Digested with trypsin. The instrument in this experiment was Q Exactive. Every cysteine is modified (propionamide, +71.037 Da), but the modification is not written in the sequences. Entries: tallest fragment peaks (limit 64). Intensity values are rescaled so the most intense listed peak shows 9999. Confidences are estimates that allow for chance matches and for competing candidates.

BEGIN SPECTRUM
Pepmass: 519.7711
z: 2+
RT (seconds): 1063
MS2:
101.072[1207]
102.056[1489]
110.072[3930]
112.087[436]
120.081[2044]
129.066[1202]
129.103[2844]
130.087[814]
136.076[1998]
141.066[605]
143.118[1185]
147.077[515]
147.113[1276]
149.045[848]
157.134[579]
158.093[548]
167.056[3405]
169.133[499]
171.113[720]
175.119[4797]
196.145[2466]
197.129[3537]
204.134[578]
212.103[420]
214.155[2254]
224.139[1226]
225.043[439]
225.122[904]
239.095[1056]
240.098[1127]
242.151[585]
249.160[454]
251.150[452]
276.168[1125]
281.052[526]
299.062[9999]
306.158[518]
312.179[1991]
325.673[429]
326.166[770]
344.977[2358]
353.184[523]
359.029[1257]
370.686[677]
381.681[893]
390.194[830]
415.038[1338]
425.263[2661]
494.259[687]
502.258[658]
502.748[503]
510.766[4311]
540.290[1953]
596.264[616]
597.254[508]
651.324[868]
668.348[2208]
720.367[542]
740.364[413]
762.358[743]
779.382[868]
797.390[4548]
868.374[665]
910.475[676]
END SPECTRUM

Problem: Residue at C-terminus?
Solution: Residue: arginine (R).

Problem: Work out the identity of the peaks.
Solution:
y1 175.119
y6 797.390
prec-H2O^2 510.766
immonium H 110.072
y3 425.263
a2 214.155
y5 668.348
y2 312.179
y4 540.290
immonium E 102.056
b2-H2O 224.139
a1 101.072
b2-NH3 225.122
y5-NH3 651.324
y6-H2O 779.382
y6-H2O^2 390.194
y5-NH3^2 326.166
y7 910.475
b5-H2O 596.264
b2 242.151
y1-NH3 158.093
b3-H2O 353.184
b5-NH3 597.254
LH internal 251.150
immonium R-NH3 112.087
y5-H2O^2 325.673

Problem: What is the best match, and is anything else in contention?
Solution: QLEQDLHR (secure, 99%)